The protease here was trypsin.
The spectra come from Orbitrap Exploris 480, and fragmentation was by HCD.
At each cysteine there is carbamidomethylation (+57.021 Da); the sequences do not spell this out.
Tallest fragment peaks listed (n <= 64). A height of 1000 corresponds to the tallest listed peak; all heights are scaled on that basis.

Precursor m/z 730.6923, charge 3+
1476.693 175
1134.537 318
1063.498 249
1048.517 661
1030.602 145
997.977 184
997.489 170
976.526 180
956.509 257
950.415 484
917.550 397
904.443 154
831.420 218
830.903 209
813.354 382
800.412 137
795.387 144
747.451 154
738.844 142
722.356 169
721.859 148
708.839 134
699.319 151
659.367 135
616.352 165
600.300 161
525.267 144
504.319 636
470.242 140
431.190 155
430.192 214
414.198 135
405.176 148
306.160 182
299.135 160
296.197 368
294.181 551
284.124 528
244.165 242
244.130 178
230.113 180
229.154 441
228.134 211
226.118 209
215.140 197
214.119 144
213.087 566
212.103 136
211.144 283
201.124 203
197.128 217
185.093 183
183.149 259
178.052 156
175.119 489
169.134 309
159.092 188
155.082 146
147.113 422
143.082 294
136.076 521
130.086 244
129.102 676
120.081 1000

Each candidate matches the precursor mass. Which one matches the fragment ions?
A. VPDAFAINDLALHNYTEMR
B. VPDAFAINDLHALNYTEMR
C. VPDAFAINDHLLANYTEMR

A, sequence VPDAFAINDLALHNYTEMR.

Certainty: 0.99
Fragment assignments: y(1) = 175.12, y(2) = 306.16, y(5) = 699.32, y(6) = 813.35, y(7) = 950.42, y(8) = 1063.50, y(9) = 1134.54, y(12) = 1476.69, y(12)^2 = 738.84, y(13)^2 = 795.39, y(14)^2 = 830.90, y(15)^2 = 904.44, y(17)^2 = 997.49, b(2) = 197.13, a(2) = 169.13, int PDA = 284.12, int DAFA = 405.18, int AIND = 414.20, int PDAF = 431.19, imm F = 120.08, imm Y = 136.08